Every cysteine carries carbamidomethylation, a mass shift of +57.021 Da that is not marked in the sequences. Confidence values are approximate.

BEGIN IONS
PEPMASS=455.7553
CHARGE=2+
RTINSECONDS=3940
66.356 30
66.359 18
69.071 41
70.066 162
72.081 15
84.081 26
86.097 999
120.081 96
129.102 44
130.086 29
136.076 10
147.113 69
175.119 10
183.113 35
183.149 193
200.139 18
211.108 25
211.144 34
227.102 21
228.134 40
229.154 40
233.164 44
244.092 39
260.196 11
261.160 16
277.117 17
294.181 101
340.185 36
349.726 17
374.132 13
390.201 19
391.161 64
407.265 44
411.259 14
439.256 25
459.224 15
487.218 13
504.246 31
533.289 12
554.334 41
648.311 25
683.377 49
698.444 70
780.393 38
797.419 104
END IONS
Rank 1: INEFLFK [confident, 99%]
Elemental formula: C45H67N9O11; Theoretical neutral mass: 909.4960 Da; Share of listed intensity explained: 70%; Bonds covered: 6 of 6; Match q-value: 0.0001
Peak labels:
84.081	Imm-K-17
86.097	Imm-L/I
120.081	Imm-F
129.102	y1-18
130.086	y1-17
147.113	y1
200.139	a2
211.108	b2-17
228.134	b2
233.164	int FL-28
244.092	int NE
261.160	int FL
277.117	int EF
294.181	y2
390.201	int EFL
391.161	int NEF
407.265	y3
487.218	b4-17
504.246	b4
554.334	y4
683.377	y5
780.393	y6-17
797.419	y6

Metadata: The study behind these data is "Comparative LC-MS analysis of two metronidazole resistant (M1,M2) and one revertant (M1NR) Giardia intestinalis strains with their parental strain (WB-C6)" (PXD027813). The sample derives from Giardia lamblia ATCC 50803. The sample: material: trophozoite cells; medium: TYI-S-33; strain: WB-C6; genotype: parental, metronidazole sensitive. The sample was digested using trypsin. The mass spectrometer used was Q Exactive Plus, with HCD as the fragmentation method.